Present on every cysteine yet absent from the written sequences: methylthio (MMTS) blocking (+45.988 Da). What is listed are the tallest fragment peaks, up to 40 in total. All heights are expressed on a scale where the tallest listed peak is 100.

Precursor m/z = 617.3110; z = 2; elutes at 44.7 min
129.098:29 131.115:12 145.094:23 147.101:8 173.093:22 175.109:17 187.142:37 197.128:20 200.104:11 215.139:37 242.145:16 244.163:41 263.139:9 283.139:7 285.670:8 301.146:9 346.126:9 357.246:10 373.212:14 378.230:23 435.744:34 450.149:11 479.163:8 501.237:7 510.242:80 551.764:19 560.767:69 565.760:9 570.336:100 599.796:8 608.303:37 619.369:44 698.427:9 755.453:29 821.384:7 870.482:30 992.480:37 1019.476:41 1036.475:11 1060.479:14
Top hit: LTCN[Deamidated]GKPAAGVR
Estimated confidence: 90%
Mods: deamidation on N4 | Elemental formula: C50H88N16O16S2 | Calculated mass: 1232.6006 Da | Protein's organism: Heligmosomoides polygyrus
Matched peaks: 570.34: y6; 510.24: y10++; 560.77: y11++; 1019.48: y10; 215.14: b2; 608.30: precursor-H2O++; 187.14: a2; 435.74: y9++; 870.48: y9; 755.45: y8; 378.23: y8++; 197.13: b2-H2O; 551.76: y11-H2O++; 200.10: internal-AAG; 450.15: internal-CN[Deamidated]GK; 346.13: b3-H2O; 698.43: y7; 285.67: y6++; 479.16: b4

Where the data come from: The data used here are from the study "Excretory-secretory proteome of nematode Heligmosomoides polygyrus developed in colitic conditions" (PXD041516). Species of origin: Heligmosomoides polygyrus bakeri. The proteins underwent trypsin digestion. Source instrument: LTQ Orbitrap Elite.